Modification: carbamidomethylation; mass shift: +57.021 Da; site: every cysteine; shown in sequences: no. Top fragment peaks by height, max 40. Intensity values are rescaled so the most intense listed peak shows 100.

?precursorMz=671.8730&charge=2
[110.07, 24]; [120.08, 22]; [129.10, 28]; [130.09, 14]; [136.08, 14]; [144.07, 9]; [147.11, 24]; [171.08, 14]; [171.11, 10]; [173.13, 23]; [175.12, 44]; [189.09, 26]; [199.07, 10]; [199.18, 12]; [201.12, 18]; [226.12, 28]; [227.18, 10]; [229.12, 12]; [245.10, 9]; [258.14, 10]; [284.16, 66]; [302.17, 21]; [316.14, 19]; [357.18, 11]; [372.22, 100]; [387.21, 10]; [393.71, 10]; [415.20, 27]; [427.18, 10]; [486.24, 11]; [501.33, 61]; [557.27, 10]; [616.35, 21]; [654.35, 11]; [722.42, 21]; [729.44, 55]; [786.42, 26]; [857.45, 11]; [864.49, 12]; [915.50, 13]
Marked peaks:
- y1-H2O, 129.10
- y1-NH3, 130.09
- y1, 147.11
- b2-H2O, 171.08
- b2, 189.09
- y2-NH3, 258.14
- b3-H2O, 284.16
- b3, 302.17
- int. APM[+15.9949], 316.14
- y3, 372.22
- y7++, 393.71
- int. PM[+15.9949]AV, 415.20
- y7-CH4SO, 722.42
- y7, 786.42
- y8, 857.45
- y9-CH4SO, 864.49
Peptide matches: {"TSLLAAPM[+15.9949]AVPQK": "99%"}
Molecular formula: C59H103N15O18S
Calculated monoisotopic mass: 1341.7326 Da
Bonds covered: 6 of 12
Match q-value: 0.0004
Neutral mass: 1341.731 Da

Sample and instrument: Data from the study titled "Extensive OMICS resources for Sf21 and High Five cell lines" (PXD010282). The study covers Spodoptera frugiperda and Trichoplusia ni. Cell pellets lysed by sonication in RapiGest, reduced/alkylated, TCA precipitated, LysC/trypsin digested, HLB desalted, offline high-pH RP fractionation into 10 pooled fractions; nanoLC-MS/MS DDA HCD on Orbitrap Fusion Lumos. The sample: strain: Sf21; material: cells; extract: tryptic peptides, high pH reversed-phase prefractionated; method: MaxQuant Andromeda peak list, HCD FTMS. The protease here was trypsin. Peaks come from MaxQuant's processed lists, in which most multiply charged fragments are given as 1+.